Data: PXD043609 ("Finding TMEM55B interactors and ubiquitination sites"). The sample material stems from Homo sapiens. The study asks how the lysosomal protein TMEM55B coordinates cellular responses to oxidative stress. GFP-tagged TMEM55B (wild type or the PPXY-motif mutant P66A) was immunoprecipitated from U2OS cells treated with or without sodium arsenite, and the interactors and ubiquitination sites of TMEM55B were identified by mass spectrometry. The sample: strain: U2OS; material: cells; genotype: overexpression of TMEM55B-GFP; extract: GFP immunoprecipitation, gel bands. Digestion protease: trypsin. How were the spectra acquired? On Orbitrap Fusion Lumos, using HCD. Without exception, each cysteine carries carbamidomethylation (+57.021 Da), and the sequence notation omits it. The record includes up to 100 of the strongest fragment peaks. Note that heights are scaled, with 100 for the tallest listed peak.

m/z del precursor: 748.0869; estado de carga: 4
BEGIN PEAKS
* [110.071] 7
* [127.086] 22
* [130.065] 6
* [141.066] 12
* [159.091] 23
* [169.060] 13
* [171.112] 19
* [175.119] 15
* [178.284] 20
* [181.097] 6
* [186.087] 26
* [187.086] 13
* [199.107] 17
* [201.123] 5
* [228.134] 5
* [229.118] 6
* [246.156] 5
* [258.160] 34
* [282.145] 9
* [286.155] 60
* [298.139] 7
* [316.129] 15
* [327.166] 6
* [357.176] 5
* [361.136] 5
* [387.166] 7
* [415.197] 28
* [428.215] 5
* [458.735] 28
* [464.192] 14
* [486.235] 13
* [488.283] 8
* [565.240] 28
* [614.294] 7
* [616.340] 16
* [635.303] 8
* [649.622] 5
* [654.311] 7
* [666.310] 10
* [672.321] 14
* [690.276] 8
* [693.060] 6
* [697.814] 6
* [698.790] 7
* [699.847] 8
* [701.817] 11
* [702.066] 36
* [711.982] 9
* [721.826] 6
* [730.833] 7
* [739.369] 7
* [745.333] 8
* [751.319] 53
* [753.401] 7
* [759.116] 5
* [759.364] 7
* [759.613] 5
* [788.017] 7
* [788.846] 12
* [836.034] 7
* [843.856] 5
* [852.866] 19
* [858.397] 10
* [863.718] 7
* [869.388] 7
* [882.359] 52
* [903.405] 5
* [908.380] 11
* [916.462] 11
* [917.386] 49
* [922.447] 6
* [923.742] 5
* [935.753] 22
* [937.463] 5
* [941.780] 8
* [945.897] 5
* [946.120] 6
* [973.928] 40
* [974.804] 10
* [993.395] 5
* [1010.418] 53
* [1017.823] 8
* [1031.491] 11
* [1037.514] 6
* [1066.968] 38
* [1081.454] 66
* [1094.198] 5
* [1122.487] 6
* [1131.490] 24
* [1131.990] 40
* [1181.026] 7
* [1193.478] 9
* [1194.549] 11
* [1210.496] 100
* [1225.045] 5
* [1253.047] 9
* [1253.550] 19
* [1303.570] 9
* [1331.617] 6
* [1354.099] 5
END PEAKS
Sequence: ANPTTGSVEWLEEDEHYDYHQEIAR
Certainty: confident, 99%
Mods: none | Calculated monoisotopic mass: 2988.3162 Da | Precursor error: +0.8 ppm | Share of listed intensity explained: 36% | Protein match: Protein arginine N-methyltransferase 7 (PRMT7, Q9NVM4) | Residues: 8-32 | Precursor neutral mass: 2988.318 Da | Order taken from the database: A1-N2, G6-S7, E13-D14, E22-I23
Interpreted peaks: 110.071 Imm-H, 159.091 Imm-W, 169.060 b2-NH3, 175.119 y1, 186.087 b2, 246.156 y2, 357.176 PTTG internal, 415.197 VEW internal, 458.735 y7^2, 488.283 y4, 616.340 y5, 649.622 y15^3, 666.310 y10^2, 701.817 y23^4, 721.826 y11-H2O^2, 730.833 y11^2, 753.401 y6, 843.856 y13-H2O^2, 852.866 y13^2, 869.388 y21^3, 908.380 y14-H2O^2, 916.462 y7, 917.386 y14^2, 973.928 y15^2, 1031.491 y8, 1066.968 y16^2, 1122.487 y17-H2O^2, 1131.490 y17^2, 1131.990 y17^2 M+1, 1181.026 y18^2, 1194.549 y9, 1253.047 y20^2, 1253.550 y20^2 M+1, 1303.570 y21^2, 1331.617 y10, 1354.099 y22^2